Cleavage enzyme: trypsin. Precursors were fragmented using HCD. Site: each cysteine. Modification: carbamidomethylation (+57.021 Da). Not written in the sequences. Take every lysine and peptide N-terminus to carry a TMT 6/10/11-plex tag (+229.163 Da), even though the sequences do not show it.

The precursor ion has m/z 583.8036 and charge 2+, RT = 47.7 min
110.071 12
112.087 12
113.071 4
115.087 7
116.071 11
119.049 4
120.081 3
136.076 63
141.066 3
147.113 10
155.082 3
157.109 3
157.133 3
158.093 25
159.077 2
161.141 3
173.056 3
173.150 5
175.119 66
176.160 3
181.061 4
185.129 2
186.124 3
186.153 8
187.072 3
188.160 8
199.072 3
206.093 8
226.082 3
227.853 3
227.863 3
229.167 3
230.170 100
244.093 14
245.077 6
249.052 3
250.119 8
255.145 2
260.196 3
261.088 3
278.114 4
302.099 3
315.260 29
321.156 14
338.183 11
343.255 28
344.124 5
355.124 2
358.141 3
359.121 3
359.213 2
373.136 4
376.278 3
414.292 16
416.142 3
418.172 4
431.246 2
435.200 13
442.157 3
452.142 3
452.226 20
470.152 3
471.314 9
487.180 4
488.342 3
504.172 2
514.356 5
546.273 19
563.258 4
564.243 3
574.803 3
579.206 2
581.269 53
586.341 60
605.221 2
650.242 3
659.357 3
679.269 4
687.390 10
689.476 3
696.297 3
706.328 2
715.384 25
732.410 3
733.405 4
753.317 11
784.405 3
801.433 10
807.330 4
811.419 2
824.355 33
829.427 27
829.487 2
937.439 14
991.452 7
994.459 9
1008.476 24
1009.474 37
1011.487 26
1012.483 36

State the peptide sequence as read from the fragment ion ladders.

Converting the precursor at m/z 583.8036 (2+) to neutral mass gives 1165.593 Da.

The y series is read from the C-terminus and starts from water plus a proton (19.018):
y1 175.119: +156.101 = R
y2 338.183: +163.064 = Y
y3 452.226: +114.043 = N
y4 581.269: +129.043 = E
y5 696.297: +115.028 = D
y6 753.317: +57.020 = G
y7 824.355: +71.038 = A
Last y -> MH+ (whole peptide): 342.24 = L/I with the terminal +229.16

b ions: N-terminus first, starting mass one proton (1.007):
b1 343.255: +342.248 = L/I with the terminal +229.16
b2 414.292: +71.037 = A
b3 471.314: +57.022 = G
b4 586.341: +115.027 = D
b5 715.384: +129.043 = E
b6 829.427: +114.043 = N
Delta (MH+ - H2O - last b): 319.16 = possibly R + Y (order not shown)

Match: IAGDENYR, calculated mass 1165.593 Da. Note that the steps do not separate L from I.

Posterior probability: 0.99
Fragment matches: 175.119 (y1+); 338.183 (y2+); 452.226 (y3+); 581.269 (y4+); 696.297 (y5+); 753.317 (y6+); 824.355 (y7+); 343.255 (b1+); 414.292 (b2+); 471.314 (b3+); 586.341 (b4+); 715.384 (b5+); 829.427 (b6+); 157.109 (y1-H2O+); 158.093 (y1-NH3+); 321.156 (y2-NH3+); 435.200 (y3-NH3+); 563.258 (y4-H2O+); 564.243 (y4-NH3+); 679.269 (y5-NH3+); 807.330 (y7-NH3+); 811.419 (b6-H2O+); 315.260 (a1+); 687.390 (a5+); 801.433 (a6+); 574.803 (precursor-H2O++); 173.056 (int(GD)); 226.082 (int(EN-H2O)); 244.093 (int(EN)); 245.077 (int(DE)); 250.119 (int(NY-CO)); 278.114 (int(NY)); 302.099 (int(GDE)); 359.121 (int(DEN)); 373.136 (int(AGDE)); 416.142 (int(GDEN)); 112.087 (Imm-R-NH3); 136.076 (Imm-Y); 230.170 (cleaved tag)